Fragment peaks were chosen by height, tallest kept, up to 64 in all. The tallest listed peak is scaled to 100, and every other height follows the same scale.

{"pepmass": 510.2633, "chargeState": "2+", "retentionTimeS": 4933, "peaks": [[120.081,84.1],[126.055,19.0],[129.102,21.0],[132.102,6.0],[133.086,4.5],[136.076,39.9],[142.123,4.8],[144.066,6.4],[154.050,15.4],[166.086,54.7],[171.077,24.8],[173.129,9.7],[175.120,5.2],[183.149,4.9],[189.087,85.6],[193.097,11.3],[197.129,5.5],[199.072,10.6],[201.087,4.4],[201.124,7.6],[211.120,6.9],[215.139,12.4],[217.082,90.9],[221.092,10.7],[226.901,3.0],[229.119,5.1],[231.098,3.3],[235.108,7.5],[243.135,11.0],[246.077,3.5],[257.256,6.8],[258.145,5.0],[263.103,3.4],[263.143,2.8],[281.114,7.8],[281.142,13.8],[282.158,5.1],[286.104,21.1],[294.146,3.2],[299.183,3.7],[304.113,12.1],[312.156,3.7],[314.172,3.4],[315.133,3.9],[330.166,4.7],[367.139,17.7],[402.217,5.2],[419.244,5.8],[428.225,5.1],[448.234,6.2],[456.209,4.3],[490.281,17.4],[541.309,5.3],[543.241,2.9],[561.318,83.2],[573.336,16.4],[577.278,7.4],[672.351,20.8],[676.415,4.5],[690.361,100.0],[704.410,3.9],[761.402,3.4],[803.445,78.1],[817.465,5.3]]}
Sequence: SELEAARML (secure)
Error: +0.3 ppm
Matched intensity: 52%
Protein: Protein FAM98A (FAM98A, Q8NCA5)
Organism: Homo sapiens
Stretches of unproven order: S1-E2
Ions assigned: 132.10 y1; 263.14 y2; 419.24 y3; 490.28 y4; 561.32 y5; 690.36 y6; 803.45 y7; 217.08 b2; 330.17 b3; 402.22 y3-NH3; 672.35 y6-H2O; 199.07 b2-H2O; 312.16 b3-H2O; 189.09 a2; 201.09 int(EA); 215.14 int(EL-CO); 243.14 int(EL); 299.18 int(AAR); 314.17 int(LEA); 428.23 int(EAAR)

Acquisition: The sample comes from Homo sapiens. These peptides were analyzed without prior protease digestion. The mass spectrometer used for acquisition was orbitrap.